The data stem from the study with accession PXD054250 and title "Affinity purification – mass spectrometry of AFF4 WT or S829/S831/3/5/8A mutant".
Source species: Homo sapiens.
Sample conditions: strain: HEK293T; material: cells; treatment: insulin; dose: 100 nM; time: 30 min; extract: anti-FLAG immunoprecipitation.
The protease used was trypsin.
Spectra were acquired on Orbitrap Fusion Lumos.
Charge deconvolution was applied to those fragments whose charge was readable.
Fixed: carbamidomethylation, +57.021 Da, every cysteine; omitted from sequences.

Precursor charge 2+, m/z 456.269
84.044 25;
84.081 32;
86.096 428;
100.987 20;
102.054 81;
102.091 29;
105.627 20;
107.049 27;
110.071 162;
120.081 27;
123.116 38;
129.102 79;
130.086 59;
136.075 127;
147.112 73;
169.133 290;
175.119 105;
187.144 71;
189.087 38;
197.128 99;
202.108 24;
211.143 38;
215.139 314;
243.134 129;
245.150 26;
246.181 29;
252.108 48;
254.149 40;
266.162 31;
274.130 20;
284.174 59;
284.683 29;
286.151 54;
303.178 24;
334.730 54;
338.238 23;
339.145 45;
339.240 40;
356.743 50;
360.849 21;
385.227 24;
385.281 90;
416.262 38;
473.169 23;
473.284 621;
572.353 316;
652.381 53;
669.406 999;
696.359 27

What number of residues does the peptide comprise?
8 residues in total.

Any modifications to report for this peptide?
No, none to report.

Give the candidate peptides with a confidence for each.
IEPVGIQR
Certainty: 99%

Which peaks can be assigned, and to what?
175.12 [y1+]; 303.18 [y2+]; 416.26 [y3+]; 473.28 [y4+]; 572.35 [y5+]; 669.41 [y6+]; 243.13 [b2+]; 286.15 [y2-NH3+]; 652.38 [y6-NH3+]; 215.14 [a2+]; 169.13 [internal-PV-CO]; 197.13 [internal-PV]; 254.15 [internal-PVG]; 84.04 [Imm-E-H2O]; 86.10 [Imm-L/I]; 102.05 [Imm-E]

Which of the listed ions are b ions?
b2.

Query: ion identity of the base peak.
Peak m/z 669.406 -> y6+: the last 6 residues (PVGIQR), charge 1+.

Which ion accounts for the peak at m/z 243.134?
The ion at m/z 243.134 is b2+, corresponding to the first 2 residues (IE), charge 1+.

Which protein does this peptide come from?
Highly divergent homeobox (HDX, Q7Z353), residues 222 to 229.